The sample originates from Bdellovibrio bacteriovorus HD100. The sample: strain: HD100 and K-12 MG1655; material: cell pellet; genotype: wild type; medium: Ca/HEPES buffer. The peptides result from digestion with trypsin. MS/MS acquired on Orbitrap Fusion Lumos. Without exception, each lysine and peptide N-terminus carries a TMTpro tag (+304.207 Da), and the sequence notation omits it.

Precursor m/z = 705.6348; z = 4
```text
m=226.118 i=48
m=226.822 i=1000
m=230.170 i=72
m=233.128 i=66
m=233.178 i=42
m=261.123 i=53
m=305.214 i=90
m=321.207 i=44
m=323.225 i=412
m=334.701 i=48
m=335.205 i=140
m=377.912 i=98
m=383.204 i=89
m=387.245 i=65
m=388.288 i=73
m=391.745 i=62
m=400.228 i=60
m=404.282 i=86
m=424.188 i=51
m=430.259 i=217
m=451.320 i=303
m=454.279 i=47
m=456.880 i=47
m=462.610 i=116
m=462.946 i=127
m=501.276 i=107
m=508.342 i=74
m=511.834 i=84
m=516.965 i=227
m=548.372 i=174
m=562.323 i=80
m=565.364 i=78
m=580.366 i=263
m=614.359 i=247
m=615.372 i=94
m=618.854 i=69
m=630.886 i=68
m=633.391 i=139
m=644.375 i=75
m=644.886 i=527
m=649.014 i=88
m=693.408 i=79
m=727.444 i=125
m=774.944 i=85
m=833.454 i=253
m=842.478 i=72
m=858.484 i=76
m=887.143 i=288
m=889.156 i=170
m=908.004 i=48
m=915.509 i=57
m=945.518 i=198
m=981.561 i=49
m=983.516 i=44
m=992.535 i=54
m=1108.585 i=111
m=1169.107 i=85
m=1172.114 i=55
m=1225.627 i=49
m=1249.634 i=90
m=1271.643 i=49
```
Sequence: KVWHEPYYYSMIITPQR
Estimated confidence: 99%
Formula: C121[13C]14H201N27[15N]4O32S
Precursor mass error: -0.9 ppm
Intensity explained: 38%
Backbone bonds with an ion: 12 of 16
Source protein: Alkylphosphonate ABC transporter (B9G79_14220, A0A1Z3NAY7)
Residues: 108-124
Observed mass: 2818.510 Da
Residues whose order the peaks leave open: K1-W3, P15-R17
Annotated peaks:
ion	m/z
cleaved tag	305.214
y3-NH3	383.204
b4(3+)	387.245
y3	400.228
int PYY	424.188
b5(3+)	430.259
b6(3+)	462.610
b6(3+) isotope	462.946
y4	501.276
b3(2+)	511.834
b7(3+)	516.965
b4(2+)	580.366
y5	614.359
b5(2+)	644.886
b6(2+)	693.408
y6	727.444
b7(2+)	774.944
y7	858.484
y8	945.518
y9	1108.585
y10	1271.643